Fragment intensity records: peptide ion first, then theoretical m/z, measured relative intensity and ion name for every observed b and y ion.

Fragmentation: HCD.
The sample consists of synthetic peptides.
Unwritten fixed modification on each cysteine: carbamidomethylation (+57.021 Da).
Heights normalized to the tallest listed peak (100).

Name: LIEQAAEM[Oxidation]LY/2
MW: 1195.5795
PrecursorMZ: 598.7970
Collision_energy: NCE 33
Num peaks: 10
182.081 100 y1
227.175 27 b2
295.165 28 y2
356.218 8 b3
484.277 11 b4
555.314 17 b5
626.351 13 b6
755.393 30 b7
902.429 20 b8
1015.513 4 b9

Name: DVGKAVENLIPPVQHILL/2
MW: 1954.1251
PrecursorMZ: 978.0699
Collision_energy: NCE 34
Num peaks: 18
132.102 3 y1
215.103 5 b2
245.186 4 y2
400.219 6 b4
471.256 21 b5
495.329 9 y4
570.325 14 b6
623.388 3 y5
699.367 8 b7
778.464 5 y14 2+
799.438 7 b15 2+
813.410 3 b8
819.509 7 y7
855.981 3 b16 2+
916.561 100 y8
926.494 12 b9
1029.646 5 y9
1039.578 19 b10

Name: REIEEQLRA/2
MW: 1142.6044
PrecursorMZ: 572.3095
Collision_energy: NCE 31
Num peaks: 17
246.156 3 y2
286.151 8 b2
329.164 4 b5 2+
359.240 5 y3
393.193 5 b6 2+
399.235 8 b3
449.735 3 b7 2+
487.299 28 y4
527.786 59 b8 2+
528.278 100 b4
616.341 28 y5
657.320 42 b5
745.384 15 y6
785.379 50 b6
858.468 30 y7
898.463 27 b7
987.511 37 y8